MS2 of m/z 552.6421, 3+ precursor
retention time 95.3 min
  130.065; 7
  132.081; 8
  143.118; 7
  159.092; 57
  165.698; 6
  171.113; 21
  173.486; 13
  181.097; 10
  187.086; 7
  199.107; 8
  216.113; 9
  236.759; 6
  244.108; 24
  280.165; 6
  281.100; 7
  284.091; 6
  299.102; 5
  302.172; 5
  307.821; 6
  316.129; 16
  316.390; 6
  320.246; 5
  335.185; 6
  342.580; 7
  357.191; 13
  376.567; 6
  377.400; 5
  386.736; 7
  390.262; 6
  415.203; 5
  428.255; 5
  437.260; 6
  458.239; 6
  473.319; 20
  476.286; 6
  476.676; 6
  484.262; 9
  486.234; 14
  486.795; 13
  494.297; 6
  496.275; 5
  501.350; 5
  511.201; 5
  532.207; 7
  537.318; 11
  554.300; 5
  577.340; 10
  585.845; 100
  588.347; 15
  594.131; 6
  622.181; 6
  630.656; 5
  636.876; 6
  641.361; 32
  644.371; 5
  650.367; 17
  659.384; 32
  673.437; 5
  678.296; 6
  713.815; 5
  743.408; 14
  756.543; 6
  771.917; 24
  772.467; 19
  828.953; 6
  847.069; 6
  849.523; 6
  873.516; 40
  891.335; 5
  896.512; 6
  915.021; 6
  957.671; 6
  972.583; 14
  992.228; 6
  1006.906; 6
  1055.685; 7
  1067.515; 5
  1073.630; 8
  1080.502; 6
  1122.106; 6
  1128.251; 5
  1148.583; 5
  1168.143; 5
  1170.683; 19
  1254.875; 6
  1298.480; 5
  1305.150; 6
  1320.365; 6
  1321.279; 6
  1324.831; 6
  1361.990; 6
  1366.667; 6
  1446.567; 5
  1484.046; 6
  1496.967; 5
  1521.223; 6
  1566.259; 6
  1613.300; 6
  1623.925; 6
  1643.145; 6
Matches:
#1 LGWEPTVTLADGLKR | firm
Molecular formula: C75H122N20O22
Theoretical neutral mass: 1654.9043 Da
Matched intensity: 55%
Protein match: NAD-dependent epimerase/dehydratase domain-containing protein (CHLRE_01g019250v5, A8HPS2)
Protein positions: 321-335
Residues whose order the peaks leave open: G12-R15
Explained peaks: 143.12: a2; 159.09: immonium W; 171.11: b2; 181.10: internal PT-H2O; 199.11: internal PT; 216.11: internal GW-CO; 244.11: internal GW; 302.17: internal TVT; 316.13: internal WE; 357.19: b3; 386.74: y7++; 428.26: y8-H2O++; 437.26: y8++; 458.24: a4; 473.32: y4; 486.23: b4; 486.80: y9++; 537.32: y10++; 585.85: y11++; 588.35: y5; 650.37: y12++; 659.38: y6; 743.41: y13++; 771.92: y14++; 772.47: y7; 873.52: y8; 972.58: y9; 1073.63: y10; 1170.68: y11

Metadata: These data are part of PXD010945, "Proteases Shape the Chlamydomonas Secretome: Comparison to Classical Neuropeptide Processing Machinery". Sample source (organism): Chlamydomonas reinhardtii. Sample conditions: material: soluble secretome of mating gametes; extract: SDS-PAGE gel slice, tryptic digest. The peptides result from digestion with trypsin. The data come from Orbitrap Fusion.